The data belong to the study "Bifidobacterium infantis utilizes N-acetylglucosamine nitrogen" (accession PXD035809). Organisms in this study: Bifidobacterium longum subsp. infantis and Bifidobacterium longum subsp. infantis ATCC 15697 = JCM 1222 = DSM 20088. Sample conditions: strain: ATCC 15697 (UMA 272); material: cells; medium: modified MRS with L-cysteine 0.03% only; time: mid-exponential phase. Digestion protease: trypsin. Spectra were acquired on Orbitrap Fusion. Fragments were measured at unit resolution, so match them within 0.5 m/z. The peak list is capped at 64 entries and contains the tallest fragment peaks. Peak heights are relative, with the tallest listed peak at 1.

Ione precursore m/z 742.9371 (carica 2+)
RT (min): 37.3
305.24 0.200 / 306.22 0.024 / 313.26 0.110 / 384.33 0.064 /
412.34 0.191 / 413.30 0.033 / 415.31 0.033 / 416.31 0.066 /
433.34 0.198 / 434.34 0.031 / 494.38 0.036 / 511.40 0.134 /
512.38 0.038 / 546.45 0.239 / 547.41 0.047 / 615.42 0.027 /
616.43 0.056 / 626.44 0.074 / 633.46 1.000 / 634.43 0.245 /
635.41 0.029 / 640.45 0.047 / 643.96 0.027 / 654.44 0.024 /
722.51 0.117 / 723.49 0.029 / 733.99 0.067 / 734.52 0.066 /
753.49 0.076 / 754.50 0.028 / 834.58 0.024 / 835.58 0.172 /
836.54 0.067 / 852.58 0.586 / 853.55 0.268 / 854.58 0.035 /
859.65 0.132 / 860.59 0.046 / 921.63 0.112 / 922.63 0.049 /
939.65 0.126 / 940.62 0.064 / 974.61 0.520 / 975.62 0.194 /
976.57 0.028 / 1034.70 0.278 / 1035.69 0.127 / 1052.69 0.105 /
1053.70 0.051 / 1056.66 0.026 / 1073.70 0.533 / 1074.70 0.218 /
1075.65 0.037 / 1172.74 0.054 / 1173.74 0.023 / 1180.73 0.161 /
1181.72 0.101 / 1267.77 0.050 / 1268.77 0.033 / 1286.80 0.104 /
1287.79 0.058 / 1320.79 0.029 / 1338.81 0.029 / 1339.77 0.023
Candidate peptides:
1. VVNVVDLLSLQSAK [99%]
Elemental formula: C66H117N17O21 | Calculated monoisotopic mass: 1483.8610 Da | Matched intensity: 92% | Bonds covered: 11 of 13 | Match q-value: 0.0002 | Protein match: Fructose-6-phosphate phosphoketolase (Blon_1722, B7GSW8) | Residues: 671-684 | Taxon: Bifidobacterium longum | Residues the ladder does not order: none
Ion assignments: y(3) = 305.24, b(3) = 313.26, a(4) = 384.33, b(4) = 412.34, b(4) 13C = 413.30, y(4)-18 = 415.31, y(4)-17 = 416.31, y(4) = 433.34, y(4) 13C = 434.34, b(5)-17 = 494.38, b(5) = 511.40, b(5) 13C = 512.38, y(5) = 546.45, y(5) 13C = 547.41, y(6)-18 = 615.42, y(6)-17 = 616.43, b(6) = 626.44, y(6) = 633.46, y(6) 13C = 634.43, y(12)^2 = 643.96, b(7)-17 = 722.51, b(7)-17 13C = 723.49, precursor-18^2 = 733.99, b(8)-18 = 834.58, b(8)-17 = 835.58, b(8)-17 13C = 836.54, b(8) = 852.58, b(8) 13C = 853.55, y(8) = 859.65, y(8) 13C = 860.59, b(9)-18 = 921.63, b(9) = 939.65, b(9) 13C = 940.62, y(9) = 974.61, y(9) 13C = 975.62, b(10)-18 = 1034.70, b(10) = 1052.69, b(10) 13C = 1053.70, y(10)-17 = 1056.66, y(10) = 1073.70, y(10) 13C = 1074.70, y(11) = 1172.74, y(11) 13C = 1173.74, b(11) = 1180.73, b(11) 13C = 1181.72, b(12) = 1267.77, y(12) = 1286.80, y(12) 13C = 1287.79, b(13)-18 = 1320.79, b(13) = 1338.81, b(13) 13C = 1339.77